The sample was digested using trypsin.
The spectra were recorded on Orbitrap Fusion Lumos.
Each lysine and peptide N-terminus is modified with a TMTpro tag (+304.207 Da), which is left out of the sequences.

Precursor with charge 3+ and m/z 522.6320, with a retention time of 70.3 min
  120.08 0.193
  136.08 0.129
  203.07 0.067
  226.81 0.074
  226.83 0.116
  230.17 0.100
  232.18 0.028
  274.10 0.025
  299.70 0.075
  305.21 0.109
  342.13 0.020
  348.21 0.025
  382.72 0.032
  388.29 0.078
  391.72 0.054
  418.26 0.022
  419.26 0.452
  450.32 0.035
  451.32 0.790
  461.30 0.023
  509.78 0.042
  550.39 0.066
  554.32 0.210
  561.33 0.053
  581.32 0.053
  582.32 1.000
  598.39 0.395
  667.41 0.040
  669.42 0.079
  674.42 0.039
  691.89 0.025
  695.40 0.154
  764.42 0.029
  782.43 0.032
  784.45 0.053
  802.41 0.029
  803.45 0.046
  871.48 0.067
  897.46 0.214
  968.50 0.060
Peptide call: NYLSDAFK
Probability: 99%
Molecular formula: C60[13C]14H114N12[15N]4O20 | Error: -0.3 ppm | Share of listed intensity explained: 81% | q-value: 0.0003 | Neutral mass: 1564.874 Da | Residues whose order the peaks leave open: none
Peak annotations:
* 120.08 = immonium F
* 136.08 = immonium Y
* 203.07 = internal SD
* 274.10 = internal SDA
* 299.70 = y2++
* 305.21 = cleaved tag
* 419.26 = b1
* 451.32 = y1
* 554.32 = a2
* 582.32 = b2
* 598.39 = y2
* 667.41 = a3
* 669.42 = y3
* 695.40 = b3
* 764.42 = b4-H2O
* 782.43 = b4
* 784.45 = y4
* 871.48 = y5
* 897.46 = b5
* 968.50 = b6